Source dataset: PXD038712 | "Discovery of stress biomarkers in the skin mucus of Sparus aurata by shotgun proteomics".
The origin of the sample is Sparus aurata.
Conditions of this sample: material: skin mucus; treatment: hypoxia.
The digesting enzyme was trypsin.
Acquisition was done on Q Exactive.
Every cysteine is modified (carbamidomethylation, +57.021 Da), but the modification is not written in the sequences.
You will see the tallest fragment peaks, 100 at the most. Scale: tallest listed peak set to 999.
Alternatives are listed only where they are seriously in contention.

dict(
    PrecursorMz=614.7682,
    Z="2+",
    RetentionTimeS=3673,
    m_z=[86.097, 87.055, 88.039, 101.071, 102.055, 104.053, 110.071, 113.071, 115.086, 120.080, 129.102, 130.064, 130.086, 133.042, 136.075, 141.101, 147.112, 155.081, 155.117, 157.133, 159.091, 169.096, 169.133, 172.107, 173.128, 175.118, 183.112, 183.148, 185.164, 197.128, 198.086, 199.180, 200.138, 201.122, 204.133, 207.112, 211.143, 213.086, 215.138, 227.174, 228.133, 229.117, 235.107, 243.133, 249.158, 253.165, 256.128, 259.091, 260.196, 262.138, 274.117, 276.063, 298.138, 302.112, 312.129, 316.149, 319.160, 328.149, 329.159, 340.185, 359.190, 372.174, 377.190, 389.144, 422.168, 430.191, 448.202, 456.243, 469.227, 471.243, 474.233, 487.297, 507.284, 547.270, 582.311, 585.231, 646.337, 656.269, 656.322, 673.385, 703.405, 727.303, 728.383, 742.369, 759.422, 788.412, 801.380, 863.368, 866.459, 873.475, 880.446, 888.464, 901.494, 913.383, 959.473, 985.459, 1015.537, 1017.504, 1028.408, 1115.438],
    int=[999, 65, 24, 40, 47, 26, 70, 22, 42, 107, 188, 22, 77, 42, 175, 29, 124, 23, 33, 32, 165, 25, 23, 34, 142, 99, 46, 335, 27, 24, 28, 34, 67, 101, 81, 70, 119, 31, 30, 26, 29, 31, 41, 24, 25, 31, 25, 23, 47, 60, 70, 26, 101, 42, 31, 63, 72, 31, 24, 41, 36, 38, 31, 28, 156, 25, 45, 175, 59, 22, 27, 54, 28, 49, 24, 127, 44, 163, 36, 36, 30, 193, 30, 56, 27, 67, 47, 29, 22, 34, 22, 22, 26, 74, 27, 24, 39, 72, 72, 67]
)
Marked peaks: 147.11: y1, 262.14: y2, 422.17: y3, 585.23: y4, 656.27: y5, 727.30: y6, 913.38: y7, 1028.41: y8, 1115.44: y9, 201.12: b2, 316.15: b3, 129.10: y1-H2O, 130.09: y1-NH3, 183.11: b2-H2O, 298.14: b3-H2O, 173.13: a2, 207.11: AY-CO internal, 235.11: AY internal, 274.12: DW-CO internal, 276.06: CD internal, 302.11: DW internal, 329.16: WAA internal, 389.14: SDW internal, 86.10: immonium L/I, 88.04: immonium D, 133.04: immonium C(cam), 136.08: immonium Y, 159.09: immonium W
Proposed peptide: LSDWAAYCDK, 99%
Modifications: only the fixed ones
Theoretical neutral mass: 1227.5230 Da
Precursor error: -1.0 ppm
Explained intensity: 52%
Bond coverage: 9 of 9
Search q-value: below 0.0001
Protein: Aldehyde dehydrogenase 16 family, member A1 (aldh16a1, A0A671X9Q7)
Protein positions: 621-630
Residues whose order the peaks leave open: none